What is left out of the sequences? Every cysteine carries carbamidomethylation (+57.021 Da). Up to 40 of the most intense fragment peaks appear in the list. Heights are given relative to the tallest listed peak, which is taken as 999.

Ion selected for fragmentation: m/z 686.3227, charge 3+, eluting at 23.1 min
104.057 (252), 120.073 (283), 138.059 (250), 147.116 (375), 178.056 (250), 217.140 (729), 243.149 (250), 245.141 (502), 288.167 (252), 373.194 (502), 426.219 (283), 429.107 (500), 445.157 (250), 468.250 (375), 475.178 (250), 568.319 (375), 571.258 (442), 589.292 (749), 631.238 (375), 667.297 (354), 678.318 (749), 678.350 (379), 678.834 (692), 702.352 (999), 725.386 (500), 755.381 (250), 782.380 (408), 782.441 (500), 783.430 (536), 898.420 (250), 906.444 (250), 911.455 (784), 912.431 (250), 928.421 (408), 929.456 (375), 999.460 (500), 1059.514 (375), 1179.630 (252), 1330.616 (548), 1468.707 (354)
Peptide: MIQSELPEAM(ox)EGSAVSYAK
Est. probability: 0.99
Formula: C87H141N21O32S2; Theoretical neutral mass: 2055.9493 Da; Precursor error: -1.5 ppm; Intensity explained: 39%; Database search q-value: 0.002; Protein: Dynein light chain type 1 (X801_02218, A0A1S8X594); Taxon: Opisthorchis viverrini; Neutral mass: 2055.946 Da
Fragment assignments: 104.057 -> a1+, 147.116 -> y1+, 217.140 -> a2+, 373.194 -> b3+, 468.250 -> y4+, 571.258 -> b5-H2O+, 631.238 -> int PEAM(ox)EG, 678.318 -> y13++, 702.352 -> b6+, 725.386 -> y7+, 898.420 -> y17-NH3++, 911.455 -> y9+, 1468.707 -> y14+

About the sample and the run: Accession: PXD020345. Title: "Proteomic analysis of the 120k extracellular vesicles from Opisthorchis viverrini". The sample was obtained from Opisthorchis viverrini. Conditions of this sample: material: 120k extracellular vesicles from adult worm excretory/secretory products; medium: RPMI 1640 with 1% glucose; extract: intravesicular cargo proteins (sonication release); fraction: gel slice 5. Peptides were produced with trypsin as the protease. Tandem mass spectra were obtained on TripleTOF 6600.